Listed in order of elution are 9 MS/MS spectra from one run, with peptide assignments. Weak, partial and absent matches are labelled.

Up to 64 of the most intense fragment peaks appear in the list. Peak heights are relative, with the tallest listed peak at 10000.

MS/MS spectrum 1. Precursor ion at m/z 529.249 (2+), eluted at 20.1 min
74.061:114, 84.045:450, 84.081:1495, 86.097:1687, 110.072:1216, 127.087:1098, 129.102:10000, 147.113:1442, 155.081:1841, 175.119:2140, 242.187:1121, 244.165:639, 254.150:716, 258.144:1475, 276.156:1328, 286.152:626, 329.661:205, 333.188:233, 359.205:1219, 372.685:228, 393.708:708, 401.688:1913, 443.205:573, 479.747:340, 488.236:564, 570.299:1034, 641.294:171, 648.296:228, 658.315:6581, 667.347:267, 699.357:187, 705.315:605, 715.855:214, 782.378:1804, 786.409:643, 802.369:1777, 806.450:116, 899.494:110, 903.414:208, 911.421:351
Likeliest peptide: unassigned
Some peaks fit a peptide that may have been co-isolated: DRNLAPDEK/2 at m/z 529.27, with y(1) 147.113, y(2) 276.156, y(4) 488.236, b(5) 570.299, b(6) 667.347, b(7) 782.378, b(8) 911.421

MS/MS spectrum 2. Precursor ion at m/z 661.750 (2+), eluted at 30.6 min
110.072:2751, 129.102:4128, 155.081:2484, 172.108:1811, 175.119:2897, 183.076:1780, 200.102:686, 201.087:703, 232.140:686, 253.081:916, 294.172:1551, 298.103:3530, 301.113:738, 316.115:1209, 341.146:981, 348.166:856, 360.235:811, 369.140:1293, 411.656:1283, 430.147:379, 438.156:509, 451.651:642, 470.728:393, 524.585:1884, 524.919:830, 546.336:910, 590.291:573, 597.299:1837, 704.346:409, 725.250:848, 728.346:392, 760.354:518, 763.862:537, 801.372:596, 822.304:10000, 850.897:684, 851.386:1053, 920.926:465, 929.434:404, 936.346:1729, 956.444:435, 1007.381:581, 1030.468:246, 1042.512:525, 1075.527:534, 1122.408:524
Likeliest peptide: unassigned

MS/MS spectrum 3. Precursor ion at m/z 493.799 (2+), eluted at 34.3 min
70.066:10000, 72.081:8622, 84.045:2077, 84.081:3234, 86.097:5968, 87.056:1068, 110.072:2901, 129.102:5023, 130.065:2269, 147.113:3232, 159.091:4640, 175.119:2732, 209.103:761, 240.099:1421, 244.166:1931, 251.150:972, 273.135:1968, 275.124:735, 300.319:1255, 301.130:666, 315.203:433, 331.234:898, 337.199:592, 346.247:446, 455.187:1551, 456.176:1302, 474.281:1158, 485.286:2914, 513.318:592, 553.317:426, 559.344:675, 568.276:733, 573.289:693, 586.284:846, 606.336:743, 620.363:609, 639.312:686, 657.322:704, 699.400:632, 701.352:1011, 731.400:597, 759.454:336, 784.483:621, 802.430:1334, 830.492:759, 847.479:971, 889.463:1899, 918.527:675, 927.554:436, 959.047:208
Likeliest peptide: RAFVPQLR
P(correct): 70%
Interpreted peaks:
immonium P	70.066
immonium V	72.081
immonium L/I	86.097
prec-NH3++	485.286
y(1)	175.119
immonium Q-NH3	84.045
b(4)	474.281
y(7)	830.492
b(6)	699.400
y(4)	513.318
b(5)-H2O	553.317
y(6)	759.454

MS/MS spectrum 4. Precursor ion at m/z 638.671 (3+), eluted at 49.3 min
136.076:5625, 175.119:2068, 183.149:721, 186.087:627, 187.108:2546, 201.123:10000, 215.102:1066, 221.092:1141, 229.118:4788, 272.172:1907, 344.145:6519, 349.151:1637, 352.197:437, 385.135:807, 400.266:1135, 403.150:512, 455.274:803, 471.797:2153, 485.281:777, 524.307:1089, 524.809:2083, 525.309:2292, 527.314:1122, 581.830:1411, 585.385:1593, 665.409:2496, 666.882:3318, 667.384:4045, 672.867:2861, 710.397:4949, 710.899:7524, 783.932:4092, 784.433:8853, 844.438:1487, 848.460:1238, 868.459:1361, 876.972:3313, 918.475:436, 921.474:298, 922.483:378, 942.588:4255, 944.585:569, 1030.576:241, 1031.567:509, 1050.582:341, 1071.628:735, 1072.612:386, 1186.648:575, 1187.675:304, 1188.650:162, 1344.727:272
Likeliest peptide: no reliable match

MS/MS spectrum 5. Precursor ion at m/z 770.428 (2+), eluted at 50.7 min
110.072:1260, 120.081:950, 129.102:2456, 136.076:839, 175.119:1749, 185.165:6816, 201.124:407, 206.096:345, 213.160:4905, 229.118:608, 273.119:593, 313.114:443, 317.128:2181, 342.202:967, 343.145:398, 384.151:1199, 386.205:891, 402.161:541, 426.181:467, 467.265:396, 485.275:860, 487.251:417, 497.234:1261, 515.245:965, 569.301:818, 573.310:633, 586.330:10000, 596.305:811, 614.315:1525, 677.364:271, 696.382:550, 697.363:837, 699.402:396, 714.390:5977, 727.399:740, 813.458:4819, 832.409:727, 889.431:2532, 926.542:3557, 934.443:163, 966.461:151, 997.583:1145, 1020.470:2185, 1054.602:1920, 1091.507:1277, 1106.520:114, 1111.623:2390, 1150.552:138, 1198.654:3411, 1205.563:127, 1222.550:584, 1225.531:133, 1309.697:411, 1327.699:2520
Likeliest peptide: KLQDEIDRALPNK
P(correct): 45%
Interpreted peaks:
y(7)	813.458
y(8)	926.542
y(1)-H2O	129.102
b(5)	614.315
b(4)	485.275
b(5)-H2O	596.305
b(6)	727.399
b(4)-H2O	467.265
a(6)	699.402
Likely also present: MGQMAMGGAMGINNR/2 at m/z 769.84, with y(1) 175.119, b(3) 317.128, y(5) 573.310, y(8) 832.409, y(9) 889.431, y(10) 1020.470, y(11) 1091.507, y(12) 1222.550

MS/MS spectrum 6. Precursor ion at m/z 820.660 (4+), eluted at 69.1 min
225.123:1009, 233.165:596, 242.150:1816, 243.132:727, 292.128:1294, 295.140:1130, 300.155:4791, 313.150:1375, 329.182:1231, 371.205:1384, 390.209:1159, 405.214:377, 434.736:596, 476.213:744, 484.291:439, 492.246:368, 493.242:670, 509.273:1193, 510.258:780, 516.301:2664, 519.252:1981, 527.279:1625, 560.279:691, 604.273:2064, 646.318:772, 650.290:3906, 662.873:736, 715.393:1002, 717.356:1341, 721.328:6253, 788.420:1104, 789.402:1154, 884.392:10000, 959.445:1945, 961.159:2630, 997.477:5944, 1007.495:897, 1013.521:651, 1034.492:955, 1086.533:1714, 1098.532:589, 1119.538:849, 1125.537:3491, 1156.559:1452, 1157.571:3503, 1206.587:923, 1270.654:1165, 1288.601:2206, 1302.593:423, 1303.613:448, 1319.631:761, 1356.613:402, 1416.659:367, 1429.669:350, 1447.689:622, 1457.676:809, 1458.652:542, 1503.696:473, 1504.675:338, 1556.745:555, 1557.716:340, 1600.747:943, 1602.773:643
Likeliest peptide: no confident match

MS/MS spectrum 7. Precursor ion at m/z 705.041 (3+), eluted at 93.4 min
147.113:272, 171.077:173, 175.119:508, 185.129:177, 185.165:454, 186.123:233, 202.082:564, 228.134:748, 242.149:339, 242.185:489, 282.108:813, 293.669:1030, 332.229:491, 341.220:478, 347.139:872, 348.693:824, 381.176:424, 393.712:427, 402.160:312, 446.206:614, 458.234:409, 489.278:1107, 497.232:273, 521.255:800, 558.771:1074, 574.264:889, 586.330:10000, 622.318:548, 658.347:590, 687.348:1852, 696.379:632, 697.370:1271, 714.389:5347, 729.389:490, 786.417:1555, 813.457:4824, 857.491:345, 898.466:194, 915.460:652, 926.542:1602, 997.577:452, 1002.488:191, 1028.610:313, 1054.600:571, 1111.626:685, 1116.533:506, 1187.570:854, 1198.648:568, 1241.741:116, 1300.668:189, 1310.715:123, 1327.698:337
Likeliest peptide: unidentified

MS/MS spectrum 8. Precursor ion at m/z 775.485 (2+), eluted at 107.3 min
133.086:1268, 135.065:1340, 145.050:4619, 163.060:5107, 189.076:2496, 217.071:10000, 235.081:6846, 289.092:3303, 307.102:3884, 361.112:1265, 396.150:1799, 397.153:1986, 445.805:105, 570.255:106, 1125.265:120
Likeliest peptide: unassigned

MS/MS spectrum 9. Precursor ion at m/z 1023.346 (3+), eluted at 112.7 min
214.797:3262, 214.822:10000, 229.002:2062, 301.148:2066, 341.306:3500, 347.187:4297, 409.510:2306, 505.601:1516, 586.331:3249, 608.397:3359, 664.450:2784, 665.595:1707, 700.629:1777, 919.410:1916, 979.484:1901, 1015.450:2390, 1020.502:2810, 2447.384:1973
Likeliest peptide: none found

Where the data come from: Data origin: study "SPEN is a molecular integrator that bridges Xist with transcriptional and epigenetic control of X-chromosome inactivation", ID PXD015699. Source species: Mus musculus. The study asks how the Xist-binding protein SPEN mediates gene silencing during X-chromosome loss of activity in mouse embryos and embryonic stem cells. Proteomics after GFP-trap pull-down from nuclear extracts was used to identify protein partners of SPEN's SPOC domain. Sample details: material: nuclear extract; extract: GFP-trap immunoprecipitate. The enzyme used for digestion was trypsin. The mass spectrometer used was Q Exactive HF-X, with HCD as the fragmentation method.